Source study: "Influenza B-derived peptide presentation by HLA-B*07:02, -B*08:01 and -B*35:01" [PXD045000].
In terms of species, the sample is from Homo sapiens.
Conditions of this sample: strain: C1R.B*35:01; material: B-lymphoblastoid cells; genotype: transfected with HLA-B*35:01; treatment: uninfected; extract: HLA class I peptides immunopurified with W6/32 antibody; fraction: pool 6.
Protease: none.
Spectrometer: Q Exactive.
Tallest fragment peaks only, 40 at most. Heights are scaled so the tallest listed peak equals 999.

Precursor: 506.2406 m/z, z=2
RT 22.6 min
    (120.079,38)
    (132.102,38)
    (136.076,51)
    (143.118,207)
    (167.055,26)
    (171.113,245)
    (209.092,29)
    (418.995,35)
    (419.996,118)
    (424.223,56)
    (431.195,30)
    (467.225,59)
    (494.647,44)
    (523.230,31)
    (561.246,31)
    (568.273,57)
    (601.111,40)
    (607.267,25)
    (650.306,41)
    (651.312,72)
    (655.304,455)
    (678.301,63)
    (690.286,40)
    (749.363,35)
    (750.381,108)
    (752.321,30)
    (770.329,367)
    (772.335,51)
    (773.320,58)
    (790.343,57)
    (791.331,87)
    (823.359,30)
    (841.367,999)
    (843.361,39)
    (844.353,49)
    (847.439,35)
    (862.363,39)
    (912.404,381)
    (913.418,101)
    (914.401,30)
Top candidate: VAADSTERY [firm]
Modified residues: none | Elemental formula: C42H66N12O17 | Precursor error: -0.2 ppm | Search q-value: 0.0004 | Taxon: Homo sapiens | Neutral mass: 1010.467 Da | Order taken from the database: E7-Y9
Peak identities:
    (120.079,38) [n/a]
    (132.102,38) [n/a]
    (136.076,51) [imm Y]
    (143.118,207) [a2+]
    (167.055,26) [n/a]
    (171.113,245) [b2+]
    (209.092,29) [n/a]
    (418.995,35) [n/a]
    (419.996,118) [n/a]
    (424.223,56) [n/a]
    (431.195,30) [n/a]
    (467.225,59) [y3+]
    (494.647,44) [n/a]
    (523.230,31) [n/a]
    (561.246,31) [n/a]
    (568.273,57) [y4+]
    (601.111,40) [n/a]
    (607.267,25) [n/a]
    (650.306,41) [n/a]
    (651.312,72) [n/a]
    (655.304,455) [y5+]
    (678.301,63) [n/a]
    (690.286,40) [n/a]
    (749.363,35) [n/a]
    (750.381,108) [n/a]
    (752.321,30) [y6-H2O+]
    (770.329,367) [y6+]
    (772.335,51) [n/a]
    (773.320,58) [n/a]
    (790.343,57) [n/a]
    (791.331,87) [n/a]
    (823.359,30) [y7-H2O+]
    (841.367,999) [y7+]
    (843.361,39) [n/a]
    (844.353,49) [n/a]
    (847.439,35) [n/a]
    (862.363,39) [n/a]
    (912.404,381) [y8+]
    (913.418,101) [n/a]
    (914.401,30) [n/a]